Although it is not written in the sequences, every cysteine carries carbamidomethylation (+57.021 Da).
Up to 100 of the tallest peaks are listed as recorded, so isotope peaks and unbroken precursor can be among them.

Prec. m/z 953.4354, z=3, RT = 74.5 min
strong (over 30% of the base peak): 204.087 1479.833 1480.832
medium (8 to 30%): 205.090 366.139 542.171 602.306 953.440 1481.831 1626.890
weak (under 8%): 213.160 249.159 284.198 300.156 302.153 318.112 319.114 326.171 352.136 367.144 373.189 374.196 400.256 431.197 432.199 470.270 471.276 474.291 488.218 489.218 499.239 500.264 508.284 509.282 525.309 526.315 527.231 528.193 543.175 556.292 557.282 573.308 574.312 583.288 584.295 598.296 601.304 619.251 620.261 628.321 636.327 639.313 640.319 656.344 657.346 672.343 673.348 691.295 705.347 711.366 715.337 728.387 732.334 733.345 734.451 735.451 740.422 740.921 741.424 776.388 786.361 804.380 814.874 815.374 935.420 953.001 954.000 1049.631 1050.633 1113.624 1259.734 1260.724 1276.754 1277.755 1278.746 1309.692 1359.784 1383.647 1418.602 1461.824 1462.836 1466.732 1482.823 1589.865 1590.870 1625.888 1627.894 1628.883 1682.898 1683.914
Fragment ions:
y4 474.291
y6 734.451
y9 1049.631
y9++ 525.309
b6-NH3 673.348
b10-NH3 1113.624
HexNAc 204.087
HexHexNAc 366.139
Hex2HexNAc 528.193
Y1++ 740.422
Y0 1276.754
Y1 1479.833
Y2 1682.898
precursor+++ 953.440
internal-LV 213.160
HexNAc 13C 205.090
HexHexNAc 13C 367.144
y6 13C 735.451
Y1++ 13C 740.921
Y1++ 13C2 741.424
y9 13C 1050.633
Y0 13C 1277.755
Y1 13C 1480.832
Y1 13C2 1481.831
Y1 13C3 1482.823
Y2 13C 1683.914
Potential peptides: {"LNTTIFLDLVK plus an N-glycan near 1582 Da; its composition is open": "90%"}
Measured neutral mass: 2857.284 Da

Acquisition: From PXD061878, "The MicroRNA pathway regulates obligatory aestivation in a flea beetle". The sample analysed here came from Psylliodes chrysocephalus. Conditions of this sample: material: whole body, adult females (pool of 4). For digestion, trypsin was used. The fragmentation method was HCD, and the measurements were made on Q Exactive.